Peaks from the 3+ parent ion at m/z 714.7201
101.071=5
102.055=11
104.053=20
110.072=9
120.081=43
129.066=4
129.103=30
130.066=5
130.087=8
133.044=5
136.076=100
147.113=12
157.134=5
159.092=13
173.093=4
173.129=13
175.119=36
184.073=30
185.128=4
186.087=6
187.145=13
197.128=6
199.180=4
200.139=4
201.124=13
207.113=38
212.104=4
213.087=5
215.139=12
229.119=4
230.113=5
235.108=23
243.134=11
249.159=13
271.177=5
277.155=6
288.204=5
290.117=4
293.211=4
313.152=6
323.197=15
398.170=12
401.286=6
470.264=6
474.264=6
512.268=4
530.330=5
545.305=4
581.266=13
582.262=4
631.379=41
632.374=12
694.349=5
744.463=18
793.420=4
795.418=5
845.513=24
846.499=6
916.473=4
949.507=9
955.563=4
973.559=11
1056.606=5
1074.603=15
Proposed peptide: AYYLEDSIITQTITELLR
Confidence: 99%
Modifications: none | Chemical formula: C97H156N22O32 | Monoisotopic mass: 2141.1256 Da | Mass error: +6.0 ppm | Matched intensity: 58% | Cleavages seen: 11 of 17 | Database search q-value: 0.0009 | Observed mass: 2141.138 Da | Residues the ladder does not order: A1-Y2, L4-I9
Fragment annotation: 136.076 Imm-Y; 631.379 y5+; 207.113 a2+; 175.119 y1+; 845.513 y7+; 235.108 b2+; 744.463 y6+; 1074.603 y9+; 201.124 internal SI; 173.129 internal SI-CO; 249.159 internal YL-CO; 187.145 internal IT-CO; 215.139 internal IT; 398.170 b3+; 973.559 y8+; 102.055 Imm-E; 243.134 internal LE; 401.286 y3+; 277.155 internal YL; 197.128 internal IT-H2O; 101.071 Imm-Q; 230.113 internal TQ; 271.177 y2-NH3+; 288.204 y2+; 1056.606 y9-H2O+; 530.330 y4+; 212.104 internal TQ-H2O; 955.563 y8-H2O+

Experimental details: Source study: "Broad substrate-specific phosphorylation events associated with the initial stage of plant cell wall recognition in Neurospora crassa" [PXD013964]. The sample derives from Neurospora crassa. Digestion enzyme: trypsin. The experiment used Q Exactive as its mass spectrometer.